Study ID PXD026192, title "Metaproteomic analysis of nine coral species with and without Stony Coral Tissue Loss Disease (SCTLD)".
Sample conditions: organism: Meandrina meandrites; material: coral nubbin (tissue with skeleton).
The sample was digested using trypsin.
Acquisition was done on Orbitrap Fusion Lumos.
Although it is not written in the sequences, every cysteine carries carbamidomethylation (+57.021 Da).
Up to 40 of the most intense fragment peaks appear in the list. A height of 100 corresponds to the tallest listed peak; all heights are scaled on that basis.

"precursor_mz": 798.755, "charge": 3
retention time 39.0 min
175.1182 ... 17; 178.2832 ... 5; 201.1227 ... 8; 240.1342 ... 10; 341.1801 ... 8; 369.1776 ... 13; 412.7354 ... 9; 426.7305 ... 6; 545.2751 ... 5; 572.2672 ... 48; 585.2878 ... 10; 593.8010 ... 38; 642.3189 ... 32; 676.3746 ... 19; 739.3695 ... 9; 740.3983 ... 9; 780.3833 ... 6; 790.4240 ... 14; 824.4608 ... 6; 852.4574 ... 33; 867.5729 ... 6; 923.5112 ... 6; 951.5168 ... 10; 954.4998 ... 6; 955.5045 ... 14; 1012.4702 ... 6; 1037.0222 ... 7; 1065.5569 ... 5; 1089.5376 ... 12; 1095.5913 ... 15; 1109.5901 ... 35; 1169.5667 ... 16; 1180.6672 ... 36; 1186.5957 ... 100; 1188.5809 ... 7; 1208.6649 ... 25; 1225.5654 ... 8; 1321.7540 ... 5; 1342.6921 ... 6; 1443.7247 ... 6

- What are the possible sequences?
  IQREDPLVTGVPGNQNPFKER
Certainty: confident

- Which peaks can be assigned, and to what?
  1186.5957 [y10+], 593.8010 [y10++], 1180.6672 [a11+], 1109.5901 [b10+], 852.4574 [b7+], 642.3189 [b5+], 1208.6649 [b11+], 676.3746 [y5+], 175.1182 [y1+], 1169.5667 [y10-NH3+], 790.4240 [y6+], 1089.5376 [y9+], 951.5168 [b8+], 585.2878 [y10-NH3++], 739.3695 [b6+], 201.1227 [internal-VT], 1342.6921 [y12+], 824.4608 [a7+], 1443.7247 [y13+], 426.7305 [b7++], 545.2751 [y9++]

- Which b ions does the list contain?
  b5, b6, b7, b8, b10 and b11.